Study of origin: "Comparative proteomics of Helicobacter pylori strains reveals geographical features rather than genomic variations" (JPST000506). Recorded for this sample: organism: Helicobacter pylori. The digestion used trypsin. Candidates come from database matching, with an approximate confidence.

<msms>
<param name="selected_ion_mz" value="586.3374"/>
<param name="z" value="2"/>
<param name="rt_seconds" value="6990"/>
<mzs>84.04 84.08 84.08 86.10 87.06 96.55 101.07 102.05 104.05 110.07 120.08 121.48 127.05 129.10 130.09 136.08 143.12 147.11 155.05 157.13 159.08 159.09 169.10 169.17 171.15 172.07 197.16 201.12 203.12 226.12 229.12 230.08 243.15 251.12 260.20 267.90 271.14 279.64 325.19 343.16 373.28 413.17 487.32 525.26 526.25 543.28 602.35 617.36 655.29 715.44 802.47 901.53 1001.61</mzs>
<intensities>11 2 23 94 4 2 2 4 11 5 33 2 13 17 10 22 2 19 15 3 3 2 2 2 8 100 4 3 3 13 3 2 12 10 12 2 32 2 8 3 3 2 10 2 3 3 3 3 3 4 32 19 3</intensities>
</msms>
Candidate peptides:
- GNVVSLDNLLK (firm)
Modifications: none; Chemical formula: C51H90N14O17; Monoisotopic mass: 1170.6608 Da; Bond coverage: 9 of 10; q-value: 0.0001; Protein match: Isoleucine--tRNA ligase (ileS, Q9ZJJ1); Location: 616-626
Peak annotations:
84.08,immonium K-NH3
86.10,immonium L/I
87.06,immonium N
129.10,y1-H2O
130.09,y1-NH3
147.11,y1
155.05,b2-NH3
172.07,b2
201.12,SL internal
229.12,LD internal
230.08,DN internal
243.15,a3
260.20,y2
271.14,b3
343.16,LDN internal
373.28,y3
487.32,y4
602.35,y5
715.44,y6
802.47,y7
901.53,y8